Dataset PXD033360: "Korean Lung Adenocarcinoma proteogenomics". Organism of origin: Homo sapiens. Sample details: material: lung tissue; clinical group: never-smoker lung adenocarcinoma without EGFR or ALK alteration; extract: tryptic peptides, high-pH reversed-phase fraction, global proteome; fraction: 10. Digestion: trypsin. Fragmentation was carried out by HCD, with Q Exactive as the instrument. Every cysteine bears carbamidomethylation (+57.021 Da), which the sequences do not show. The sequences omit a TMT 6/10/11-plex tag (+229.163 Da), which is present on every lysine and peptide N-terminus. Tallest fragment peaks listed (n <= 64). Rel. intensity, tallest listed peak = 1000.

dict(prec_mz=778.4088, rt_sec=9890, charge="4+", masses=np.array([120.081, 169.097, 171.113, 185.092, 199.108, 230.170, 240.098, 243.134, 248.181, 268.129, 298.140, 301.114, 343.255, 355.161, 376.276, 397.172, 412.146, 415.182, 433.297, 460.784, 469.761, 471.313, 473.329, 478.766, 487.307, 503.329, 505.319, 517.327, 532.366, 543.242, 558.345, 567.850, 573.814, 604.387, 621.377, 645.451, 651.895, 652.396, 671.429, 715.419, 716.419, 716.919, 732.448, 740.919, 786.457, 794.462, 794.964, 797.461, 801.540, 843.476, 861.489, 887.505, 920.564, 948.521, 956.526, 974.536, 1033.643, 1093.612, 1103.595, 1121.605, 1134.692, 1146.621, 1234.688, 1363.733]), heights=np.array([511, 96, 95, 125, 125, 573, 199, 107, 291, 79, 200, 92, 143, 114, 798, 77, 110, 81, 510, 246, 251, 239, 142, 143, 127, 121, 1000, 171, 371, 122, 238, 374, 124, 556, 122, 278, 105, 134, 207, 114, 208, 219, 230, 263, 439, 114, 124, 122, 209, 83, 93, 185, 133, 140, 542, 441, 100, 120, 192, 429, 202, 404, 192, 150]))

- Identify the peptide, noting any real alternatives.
  LQSLDTSFLEQGDVTTPTSEQVEK - 99%

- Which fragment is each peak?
  505.319 y2+; 376.276 y1+; 230.170 intact tag; 604.387 y3+; 956.526 b7-H2O+; 120.081 imm F; 974.536 b7+; 786.457 b5+; 1121.605 b8+; 1146.621 y8+; 471.313 b2+; 558.345 b3+; 732.448 y4+; 671.429 b4+; 1103.595 b8-H2O+; 1234.688 b9+; 887.505 b6+; 1363.733 b10+; 343.255 b1+; 948.521 y6+; 487.307 y2-H2O+; 199.108 internal TP; 573.814 y8++; 543.242 internal PTSEQ; 1093.612 a8+; 715.419 y4-NH3+; 243.134 internal LE; 171.113 internal TP-CO; 861.489 y5+; 301.114 internal QGD; 843.476 y5-H2O+; 415.182 internal PTSE

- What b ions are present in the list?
  b1, b2, b3, b4, b5, b6, b7, b8, b9 and b10.

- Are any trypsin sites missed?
  No missed sites.

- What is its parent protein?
  Mevalonate kinase (MVK, Q03426), residues 67 to 90.